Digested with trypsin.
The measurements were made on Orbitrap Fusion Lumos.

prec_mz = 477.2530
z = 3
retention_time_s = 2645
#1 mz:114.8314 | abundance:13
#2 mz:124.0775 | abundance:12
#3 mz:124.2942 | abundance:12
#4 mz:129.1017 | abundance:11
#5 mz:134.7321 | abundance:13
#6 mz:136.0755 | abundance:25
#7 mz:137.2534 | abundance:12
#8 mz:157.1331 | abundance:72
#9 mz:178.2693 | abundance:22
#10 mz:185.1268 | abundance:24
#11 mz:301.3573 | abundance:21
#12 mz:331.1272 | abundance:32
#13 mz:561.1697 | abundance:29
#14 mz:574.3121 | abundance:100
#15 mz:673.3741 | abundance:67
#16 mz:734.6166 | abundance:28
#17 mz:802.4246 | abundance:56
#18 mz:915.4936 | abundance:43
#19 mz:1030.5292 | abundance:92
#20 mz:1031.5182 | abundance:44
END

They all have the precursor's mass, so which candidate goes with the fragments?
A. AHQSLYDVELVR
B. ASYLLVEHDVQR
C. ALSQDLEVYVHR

C, peptide ALSQDLEVYVHR.

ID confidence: 0.99
Identified fragments: 136.0755 imm Y, 157.1331 a2+, 185.1268 b2+, 574.3121 y4+, 673.3741 y5+, 802.4246 y6+, 915.4936 y7+, 1030.5292 y8+